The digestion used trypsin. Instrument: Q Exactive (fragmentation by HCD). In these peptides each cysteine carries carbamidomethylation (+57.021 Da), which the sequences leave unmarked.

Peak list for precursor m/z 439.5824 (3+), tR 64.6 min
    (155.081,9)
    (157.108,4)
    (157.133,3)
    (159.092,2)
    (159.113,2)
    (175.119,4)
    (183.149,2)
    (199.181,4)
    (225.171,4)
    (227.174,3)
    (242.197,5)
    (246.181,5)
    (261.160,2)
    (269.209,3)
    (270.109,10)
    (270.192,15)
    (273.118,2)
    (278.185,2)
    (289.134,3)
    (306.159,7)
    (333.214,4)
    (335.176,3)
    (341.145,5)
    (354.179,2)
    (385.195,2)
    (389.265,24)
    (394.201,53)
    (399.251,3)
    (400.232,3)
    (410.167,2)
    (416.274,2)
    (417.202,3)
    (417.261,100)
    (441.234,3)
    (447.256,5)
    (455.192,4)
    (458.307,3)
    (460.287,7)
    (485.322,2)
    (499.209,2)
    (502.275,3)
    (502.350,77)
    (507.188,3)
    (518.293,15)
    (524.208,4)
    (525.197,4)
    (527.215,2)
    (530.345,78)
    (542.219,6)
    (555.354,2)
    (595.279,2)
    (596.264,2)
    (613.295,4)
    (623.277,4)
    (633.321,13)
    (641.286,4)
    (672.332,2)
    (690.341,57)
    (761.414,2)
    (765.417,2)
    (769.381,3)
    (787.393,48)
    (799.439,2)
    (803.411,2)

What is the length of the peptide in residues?
12 residues.

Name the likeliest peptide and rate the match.
RIFIPGDANSVK
Confidence: 0.99

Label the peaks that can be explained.
246.181	y2+
333.214	y3+
447.256	y4+
518.293	y5+
633.321	y6+
690.341	y7+
787.393	y8+
394.201	y8++
270.192	b2+
417.261	b3+
530.345	b4+
799.439	b7+
672.332	y7-H2O+
769.381	y8-H2O+
385.195	y8-H2O++
399.251	b3-H2O+
242.197	a2+
389.265	a3+
502.350	a4+
155.081	internal PG
261.160	internal IF
270.109	internal PGD
273.118	internal ANS
341.145	internal PGDA
455.192	internal PGDAN
542.219	internal PGDANS

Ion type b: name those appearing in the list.
b2, b3, b4 and b7.

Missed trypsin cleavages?
After R1; 1 in total.